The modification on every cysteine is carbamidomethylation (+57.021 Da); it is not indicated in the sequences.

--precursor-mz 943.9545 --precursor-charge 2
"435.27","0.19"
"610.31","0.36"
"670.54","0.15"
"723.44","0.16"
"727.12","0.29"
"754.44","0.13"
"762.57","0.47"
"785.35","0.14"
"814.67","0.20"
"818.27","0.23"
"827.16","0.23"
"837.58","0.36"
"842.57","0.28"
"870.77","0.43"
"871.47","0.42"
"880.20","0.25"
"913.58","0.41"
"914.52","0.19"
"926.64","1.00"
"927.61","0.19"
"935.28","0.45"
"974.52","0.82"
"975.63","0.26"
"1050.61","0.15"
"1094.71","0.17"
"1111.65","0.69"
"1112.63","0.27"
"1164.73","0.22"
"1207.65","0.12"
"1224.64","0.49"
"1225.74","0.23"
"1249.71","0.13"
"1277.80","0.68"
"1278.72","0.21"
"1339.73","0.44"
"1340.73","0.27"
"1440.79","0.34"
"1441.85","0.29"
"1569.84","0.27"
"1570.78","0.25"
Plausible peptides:
1. SFEAIDLHHNIYENGK: very high, 99%
Share of listed intensity explained: 75%
Bond coverage: 13 of 15
Protein's organism: Staphylococcus aureus
Fragment matches: b4 at 435.27, y5 at 610.31, y11++ at 670.54, y6 at 723.44, y12++ at 727.12, y13++ at 762.57, y14++ at 827.16, y7 at 837.58, b14++ at 842.57, b8 at 913.58, b8 M+1 at 914.52, precursor-H2O++ at 935.28, y8 at 974.52, y8 M+1 at 975.63, b9 at 1050.61, y9 at 1111.65, y9 M+1 at 1112.63, b10 at 1164.73, y10-NH3 at 1207.65, y10 at 1224.64, y10 M+1 at 1225.74, a11 at 1249.71, b11 at 1277.80, b11 M+1 at 1278.72, y11 at 1339.73, y11 M+1 at 1340.73, b12 at 1440.79, b12 M+1 at 1441.85, b13 at 1569.84, b13 M+1 at 1570.78

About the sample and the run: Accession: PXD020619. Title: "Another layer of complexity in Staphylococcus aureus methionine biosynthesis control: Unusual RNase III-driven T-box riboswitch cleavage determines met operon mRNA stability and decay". Biological source: Staphylococcus aureus subsp. aureus str. Newman. Sample conditions: strain: Newman; material: cells; medium: chemically defined medium without methionine; treatment: methionine addition after methionine deprivation; dose: 10 mM methionine. Proteins were proteolysed with trypsin. Fragments were measured at unit resolution, so match them within 0.5 m/z.